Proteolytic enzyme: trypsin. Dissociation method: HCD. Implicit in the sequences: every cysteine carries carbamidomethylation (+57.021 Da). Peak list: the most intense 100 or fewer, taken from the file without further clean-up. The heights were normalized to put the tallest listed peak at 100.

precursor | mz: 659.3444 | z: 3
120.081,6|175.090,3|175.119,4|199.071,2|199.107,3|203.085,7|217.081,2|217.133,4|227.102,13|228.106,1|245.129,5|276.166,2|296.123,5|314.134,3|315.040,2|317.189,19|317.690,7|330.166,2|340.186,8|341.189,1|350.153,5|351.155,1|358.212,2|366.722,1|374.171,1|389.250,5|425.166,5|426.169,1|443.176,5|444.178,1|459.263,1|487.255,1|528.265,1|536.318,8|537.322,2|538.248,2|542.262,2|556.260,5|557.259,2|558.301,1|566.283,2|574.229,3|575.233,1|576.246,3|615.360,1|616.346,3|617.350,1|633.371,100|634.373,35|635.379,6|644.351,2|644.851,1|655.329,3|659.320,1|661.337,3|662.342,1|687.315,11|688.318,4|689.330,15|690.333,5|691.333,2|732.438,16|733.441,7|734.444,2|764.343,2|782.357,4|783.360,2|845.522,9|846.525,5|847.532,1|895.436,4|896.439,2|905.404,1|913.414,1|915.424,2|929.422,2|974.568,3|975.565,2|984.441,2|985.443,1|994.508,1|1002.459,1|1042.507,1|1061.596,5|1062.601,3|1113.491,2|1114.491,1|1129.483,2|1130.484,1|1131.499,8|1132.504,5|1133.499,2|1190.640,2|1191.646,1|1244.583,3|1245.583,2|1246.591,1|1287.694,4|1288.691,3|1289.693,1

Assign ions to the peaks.
175.119 is y1, 276.166 is y2, 389.250 is y3, 536.318 is y4, 633.371 is y5, 317.189 is y5^2, 732.438 is y6, 366.722 is y6^2, 845.522 is y7, 974.568 is y8, 1061.596 is y9, 1190.640 is y10, 1287.694 is y11, 644.351 is y11^2, 203.085 is b2, 350.153 is b3, 576.246 is b5, 689.330 is b6, 915.424 is b8, 1002.459 is b9, 1131.499 is b10, 1244.583 is b11, 615.360 is y5-18, 616.346 is y5-17, 358.212 is y6-17^2, 984.441 is b9-18, 1113.491 is b10-18, 175.090 is a2, 661.337 is a6, 199.071 is int. ES-18, 199.107 is int. PE-28, 217.081 is int. ES, 217.133 is int. FP-28, 227.102 is int. PE, 245.129 is int. FP, 296.123 is int. PES-18, 314.134 is int. PES, 330.166 is int. SEL, 340.186 is int. PEL, 374.171 is int. FPE, 443.176 is int. PESE, 459.263 is int. PFLT, 487.255 is int. FPEL, 556.260 is int. PESEL, 566.283 is int. PELPE, 655.329 is int. PESELV, 120.081 is Imm-F, 228.106 is int. PE iso1, 317.690 is y5^2 iso1, 341.189 is int. PEL iso1, 351.155 is b3 iso1, 444.178 is int. PESE iso1, 537.322 is y4 iso1, 557.259 is int. PESEL iso1, 617.350 is y5-17 iso1, 634.373 is y5 iso1, 635.379 is y5 iso2, 644.851 is y11^2 iso1, 662.342 is a6 iso1, 690.333 is b6 iso1, 691.333 is b6 iso2, 733.441 is y6 iso1, 734.444 is y6 iso2, 846.525 is y7 iso1, 847.532 is y7 iso2, 975.565 is y8 iso1, 985.443 is b9-18 iso1, 1062.601 is y9 iso1, 1114.491 is b10-18 iso1, 1132.504 is b10 iso1, 1133.499 is b10 iso2, 1191.646 is y10 iso1, 1245.583 is b11 iso1, 1246.591 is b11 iso2, 1288.691 is y11 iso1, 1289.693 is y11 iso2

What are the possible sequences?
MAFPELPESELVPFLTR (confidence 99%)